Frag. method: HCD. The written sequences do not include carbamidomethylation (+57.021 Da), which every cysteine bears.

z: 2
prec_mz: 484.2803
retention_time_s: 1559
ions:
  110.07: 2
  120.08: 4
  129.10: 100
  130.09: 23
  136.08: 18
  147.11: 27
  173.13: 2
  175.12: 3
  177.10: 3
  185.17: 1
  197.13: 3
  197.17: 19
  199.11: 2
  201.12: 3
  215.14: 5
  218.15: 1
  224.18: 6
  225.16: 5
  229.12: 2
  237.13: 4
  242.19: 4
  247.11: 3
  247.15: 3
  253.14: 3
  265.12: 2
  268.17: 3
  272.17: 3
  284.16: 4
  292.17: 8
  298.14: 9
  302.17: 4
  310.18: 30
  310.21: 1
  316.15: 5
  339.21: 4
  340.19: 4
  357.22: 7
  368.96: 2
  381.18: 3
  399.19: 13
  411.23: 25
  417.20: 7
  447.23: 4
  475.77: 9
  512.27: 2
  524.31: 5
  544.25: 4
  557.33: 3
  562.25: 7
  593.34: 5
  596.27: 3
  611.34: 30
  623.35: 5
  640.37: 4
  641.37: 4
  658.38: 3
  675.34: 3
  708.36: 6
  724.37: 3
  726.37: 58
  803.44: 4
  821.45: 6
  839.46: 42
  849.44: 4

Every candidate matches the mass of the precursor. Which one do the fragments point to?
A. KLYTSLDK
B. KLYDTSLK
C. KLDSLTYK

C, that is, KLDSLTYK.

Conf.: 0.99
Interpreted peaks: 129.10 [y(1)-H2O] | 130.09 [y(1)-NH3] | 136.08 [imm(Y)] | 147.11 [y(1)] | 173.13 [int SL-CO] | 197.13 [int LT-H2O] | 201.12 [int SL] | 215.14 [int LT] | 224.18 [b(2)-H2O] | 225.16 [b(2)-NH3] | 229.12 [int LD] | 237.13 [int TY-CO] | 242.19 [b(2)] | 247.11 [int TY-H2O] | 265.12 [int TY] | 284.16 [int SLT-H2O] | 292.17 [y(2)-H2O] | 298.14 [int LDS-H2O] | 302.17 [int SLT] | 310.18 [y(2)] | 316.15 [int LDS] | 339.21 [b(3)-H2O] | 340.19 [b(3)-NH3] | 357.22 [b(3)] | 411.23 [y(3)] | 417.20 [int DSLT] | 475.77 [prec-NH3²⁺] | 524.31 [y(4)] | 557.33 [b(5)] | 593.34 [y(5)-H2O] | 611.34 [y(5)] | 640.37 [b(6)-H2O] | 658.38 [b(6)] | 708.36 [y(6)-H2O] | 726.37 [y(6)] | 803.44 [b(7)-H2O] | 821.45 [b(7)] | 839.46 [y(7)]